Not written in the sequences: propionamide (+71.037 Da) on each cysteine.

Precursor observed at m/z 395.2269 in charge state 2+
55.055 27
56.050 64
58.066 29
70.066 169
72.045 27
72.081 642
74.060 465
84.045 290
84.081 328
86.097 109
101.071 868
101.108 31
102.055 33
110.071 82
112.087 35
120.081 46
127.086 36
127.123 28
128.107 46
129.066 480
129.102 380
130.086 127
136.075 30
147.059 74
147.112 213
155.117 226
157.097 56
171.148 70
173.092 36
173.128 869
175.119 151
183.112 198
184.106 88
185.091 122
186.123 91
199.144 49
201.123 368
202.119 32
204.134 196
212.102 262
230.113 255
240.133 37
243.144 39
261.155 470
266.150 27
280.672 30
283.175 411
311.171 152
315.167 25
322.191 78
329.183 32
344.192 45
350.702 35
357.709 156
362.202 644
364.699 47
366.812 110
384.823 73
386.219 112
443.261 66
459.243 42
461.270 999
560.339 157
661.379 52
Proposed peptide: GATVVTGGK (confident, 99%)
Elemental formula: C33H60N10O12; Theoretical neutral mass: 788.4392 Da; Precursor mass error: +0.0 ppm; Matched intensity: 78%; Bonds covered: 7 of 8; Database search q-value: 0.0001; Protein match: Succinate-semialdehyde dehydrogenase, mitochondrial (ALDH5A1, P51649); Protein's organism: Homo sapiens; Residues whose order the peaks leave open: G1-A2
Peak annotations:
mz,ion
72.081,immonium V
74.060,immonium T
84.081,immonium K-NH3
101.071,a2+
101.108,immonium K
129.066,b2+
129.102,y1-H2O+
130.086,y1-NH3+
147.112,y1+
171.148,int(VV-CO)
173.092,y4-NH3++
173.128,int(TV-CO)
183.112,int(TV-H2O)
186.123,y2-H2O+
199.144,int(VV)
201.123,int(TV)
202.119,a3+
204.134,y2+
212.102,b3-H2O+
230.113,b3+
243.144,y3-H2O+
261.155,y3+
280.672,y6++
311.171,b4-H2O+
315.167,int(VTGG)
322.191,y7-H2O++
329.183,b4+
344.192,y4-H2O+
357.709,y8-H2O++
362.202,y4+
386.219,p-H2O++
443.261,y5-H2O+
461.270,y5+
560.339,y6+
661.379,y7+

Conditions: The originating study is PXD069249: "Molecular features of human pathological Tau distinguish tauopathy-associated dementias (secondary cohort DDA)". Source organism: Homo sapiens. The sample: material: brain tissue, Brodmann area 39; extract: sarkosyl-insoluble fraction; clinical group: corticobasal degeneration. The protease here was trypsin. Mass spectrometer Q Exactive HF, fragmentation HCD.